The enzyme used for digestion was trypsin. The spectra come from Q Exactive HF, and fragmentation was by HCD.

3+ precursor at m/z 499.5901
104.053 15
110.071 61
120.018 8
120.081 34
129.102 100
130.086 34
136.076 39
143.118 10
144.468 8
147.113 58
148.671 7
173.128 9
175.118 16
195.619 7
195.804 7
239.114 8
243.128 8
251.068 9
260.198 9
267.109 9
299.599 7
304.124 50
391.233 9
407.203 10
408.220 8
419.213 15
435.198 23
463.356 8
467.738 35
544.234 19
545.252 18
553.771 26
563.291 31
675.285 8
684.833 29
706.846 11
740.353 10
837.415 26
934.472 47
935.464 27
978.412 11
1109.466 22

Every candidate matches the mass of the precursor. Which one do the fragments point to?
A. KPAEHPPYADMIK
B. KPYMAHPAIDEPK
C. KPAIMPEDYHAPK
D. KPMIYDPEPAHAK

A, sequence KPAEHPPYADMIK. Matched b and y ion counts: 11 for A, 2 for B, 2 for C and 2 for D.

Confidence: 0.99
Assigned peaks:
  129.102 y1-H2O
  110.071 H immonium
  147.113 y1
  934.472 y8
  136.076 Y immonium
  467.738 y8++
  130.086 y1-NH3
  563.291 b5
  684.833 y12++
  553.771 b10++
  837.415 y7
  435.198 int(PAEH)
  545.252 b10-NH3++
  104.053 M immonium
  419.213 y7++
  740.353 y6
  267.109 int(EH)
  260.198 y2
  391.233 y3
  408.220 b4-H2O
  675.285 int(PPYADM)
  239.114 int(EH-CO)